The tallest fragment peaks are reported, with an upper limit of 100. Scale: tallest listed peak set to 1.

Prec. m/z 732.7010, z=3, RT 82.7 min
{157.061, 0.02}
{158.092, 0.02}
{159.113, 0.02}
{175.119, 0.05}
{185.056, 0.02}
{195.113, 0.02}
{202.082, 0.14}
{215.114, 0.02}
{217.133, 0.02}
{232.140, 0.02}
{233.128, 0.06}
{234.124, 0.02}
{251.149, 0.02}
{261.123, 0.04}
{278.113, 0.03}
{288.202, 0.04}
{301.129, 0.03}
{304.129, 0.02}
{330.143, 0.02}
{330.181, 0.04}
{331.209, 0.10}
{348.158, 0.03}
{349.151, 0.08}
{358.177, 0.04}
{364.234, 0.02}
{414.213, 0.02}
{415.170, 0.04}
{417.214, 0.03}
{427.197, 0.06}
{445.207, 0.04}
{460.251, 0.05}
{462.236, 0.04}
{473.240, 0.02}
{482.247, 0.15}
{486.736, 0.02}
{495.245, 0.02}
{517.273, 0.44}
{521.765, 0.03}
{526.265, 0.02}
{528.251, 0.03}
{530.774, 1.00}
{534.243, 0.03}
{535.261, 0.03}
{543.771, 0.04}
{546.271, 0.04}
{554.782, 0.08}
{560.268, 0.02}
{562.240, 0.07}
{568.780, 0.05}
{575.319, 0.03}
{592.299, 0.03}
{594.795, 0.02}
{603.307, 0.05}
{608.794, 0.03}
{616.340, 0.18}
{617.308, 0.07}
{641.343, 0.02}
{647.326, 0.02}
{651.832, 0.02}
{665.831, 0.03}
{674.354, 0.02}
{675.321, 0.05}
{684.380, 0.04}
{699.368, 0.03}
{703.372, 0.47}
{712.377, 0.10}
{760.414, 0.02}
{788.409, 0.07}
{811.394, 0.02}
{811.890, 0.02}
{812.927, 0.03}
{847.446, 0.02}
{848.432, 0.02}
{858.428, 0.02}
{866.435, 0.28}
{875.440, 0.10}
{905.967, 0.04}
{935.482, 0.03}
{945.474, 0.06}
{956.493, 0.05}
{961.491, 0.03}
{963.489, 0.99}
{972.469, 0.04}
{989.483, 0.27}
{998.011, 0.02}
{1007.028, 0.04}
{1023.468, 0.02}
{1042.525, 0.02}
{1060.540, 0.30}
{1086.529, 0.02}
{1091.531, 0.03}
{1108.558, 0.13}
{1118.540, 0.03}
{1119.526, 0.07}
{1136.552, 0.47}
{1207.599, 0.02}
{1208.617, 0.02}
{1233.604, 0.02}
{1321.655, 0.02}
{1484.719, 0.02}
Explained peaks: y1 +R = 175.119 | y2 +G = 232.140 | y3 +V = 331.209 | y4 +E = 460.251 | y5 +G = 517.273 | y6 +V = 616.340 | y7 +S = 703.372 | y8 +Y = 866.435 | y9 +P = 963.489 | y9^2 = 482.247 | y10 +P = 1060.540 | y10^2 = 530.774 | y11 +F = 1207.599 | y12 +N = 1321.655 | y13 +Y = 1484.719 | y14^2 +H = 811.394 | y17^2 +FLL = 998.011 | b2 +SN = 202.082 | b3 +F = 349.151 | b4 +L = 462.236 | b5 +L = 575.319 | b6 +H = 712.377 | b7 +Y = 875.440 | b8 +N = 989.483 | b8^2 = 495.245 | b9 +F = 1136.552 | b9^2 = 568.780 | b10 +P = 1233.604 | b10^2 = 617.308 | b11^2 +P = 665.831 | y1-NH3 = 158.092 | y2-NH3 = 215.114 | y8-H2O = 848.432 | y9-H2O = 945.474 | y9-H2O^2 = 473.240 | y10-H2O = 1042.525 | y10-H2O^2 = 521.765 | b2-NH3 = 185.056 | b4-NH3 = 445.207 | b8-NH3^2 = 486.736 | b9-H2O = 1118.540 | b9-NH3 = 1119.526 | b9-NH3^2 = 560.268 | b10-NH3^2 = 608.794 | a6 = 684.380 | a7 = 847.446 | a8 = 961.491 | a9 = 1108.558 | internal-PP = 195.113 | internal-PY-CO = 233.128 | internal-LH = 251.149 | internal-PY = 261.123 | internal-YN = 278.113 | internal-HY = 301.129 | internal-PYS-H2O = 330.143 | internal-PYS = 348.158 | internal-PPY = 358.177 | internal-LLH = 364.234 | internal-LHY = 414.213 | internal-HYN = 415.170 | internal-HYNF = 562.240 | y14^2 isotope = 811.890
Proposed peptides:
1) SNFLLHYNFPPYSVGEVGR, confident, 99%
Cleavages seen: 17 of 18 | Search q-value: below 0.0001 | From protein: Polyribonucleotide nucleotidyltransferase (pnp, A1B5P9) | Protein's organism: Paracoccus denitrificans | Precursor neutral mass: 2195.081 Da | Order not shown by the fragments: S1-N2

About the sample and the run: Source organism: Paracoccus denitrificans SD1. The sample: material: cells. The peptides come from proteins digested with trypsin. Fragmentation was carried out by HCD, with Orbitrap Exploris 480 as the instrument.